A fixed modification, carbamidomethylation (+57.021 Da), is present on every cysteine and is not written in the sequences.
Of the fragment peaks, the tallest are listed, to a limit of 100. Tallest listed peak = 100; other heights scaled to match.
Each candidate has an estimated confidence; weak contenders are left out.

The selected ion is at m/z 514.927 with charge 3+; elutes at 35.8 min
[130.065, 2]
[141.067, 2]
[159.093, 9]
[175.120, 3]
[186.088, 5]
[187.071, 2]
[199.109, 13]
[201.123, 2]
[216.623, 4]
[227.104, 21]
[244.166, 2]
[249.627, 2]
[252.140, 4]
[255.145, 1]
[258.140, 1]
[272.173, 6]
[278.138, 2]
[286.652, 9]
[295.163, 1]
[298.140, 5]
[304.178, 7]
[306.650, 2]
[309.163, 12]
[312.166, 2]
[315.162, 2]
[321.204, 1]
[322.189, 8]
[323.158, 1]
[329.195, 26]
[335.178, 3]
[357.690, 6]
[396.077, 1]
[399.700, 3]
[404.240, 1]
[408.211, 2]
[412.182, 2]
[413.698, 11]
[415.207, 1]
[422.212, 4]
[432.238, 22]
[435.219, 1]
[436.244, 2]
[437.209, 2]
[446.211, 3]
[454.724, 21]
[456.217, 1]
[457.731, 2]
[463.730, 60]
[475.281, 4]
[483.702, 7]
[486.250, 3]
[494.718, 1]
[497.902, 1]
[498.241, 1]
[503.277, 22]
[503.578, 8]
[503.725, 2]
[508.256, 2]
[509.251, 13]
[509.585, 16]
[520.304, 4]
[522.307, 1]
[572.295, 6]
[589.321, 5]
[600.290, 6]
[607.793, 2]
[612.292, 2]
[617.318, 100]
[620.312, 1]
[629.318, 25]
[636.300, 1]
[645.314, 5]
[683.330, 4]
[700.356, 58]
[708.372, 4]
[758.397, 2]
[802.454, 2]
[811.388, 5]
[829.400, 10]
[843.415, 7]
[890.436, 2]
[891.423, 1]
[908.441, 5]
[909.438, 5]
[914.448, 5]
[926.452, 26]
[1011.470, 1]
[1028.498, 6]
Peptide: RFQANPEANWGPR (prob. 0.99)
Formula: C68H99N23O19
Calculated monoisotopic mass: 1541.7488 Da
Intensity explained: 85%
From protein: tRNA (guanine(26)-N(2))-dimethyltransferase (TRMT1, Q9NXH9)
Protein positions: 550-562
Measured neutral mass: 1541.759 Da
Order not fixed by the main ion series: R1-F2
What each peak is:
b5+ 617.318
y8++ 463.730
y6+ 700.356
y3+ 329.195
y8+ 926.452
y5+ 629.318
b3+ 432.238
b4+ 503.277
y8-H2O++ 454.724
internal PE 227.104
p-NH3+++ 13C 509.585
internal PE-CO 199.109
p-NH3+++ 509.251
b5++ 309.163
b7-NH3++ 413.698
y7+ 829.400
imm. W 159.093
b2+ 304.178
b7+ 843.415
b6++ 357.690
b9+ 1028.498
y2+ 272.173
b5-NH3+ 600.290
internal AN 186.088
y7-H2O+ 811.388
y8-H2O+ 13C 909.438
y8-H2O+ 908.441
internal PEA 298.140
b8+ 914.448
a5+ 589.321
a4+ 475.281
b4++ 252.140
b3++ 216.623
b7++ 422.212
y6-NH3+ 683.330
b4-NH3+ 486.250
y1+ 175.120
b8++ 457.731
y4-NH3++ 249.627
internal ANPE 412.182
b10++ 607.793
y5-NH3++ 306.650
y5++ 315.162
y5-NH3+ 612.292
y3-NH3+ 312.166
b9-NH3+ 1011.470
y4++ 258.140
b11++ 636.300
y7++ 415.207
y2-NH3+ 255.145
a3+ 404.240
Likely co-fragmented peptide: SALLHADFR (2+), giving y2+ 322.189, y4+ 508.256, b5+ 522.307, y5+ 645.314, b7+ 708.372, y6+ 758.397

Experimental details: The analysed material came from Homo sapiens. The protease used was trypsin. Fragmentation was done with HCD.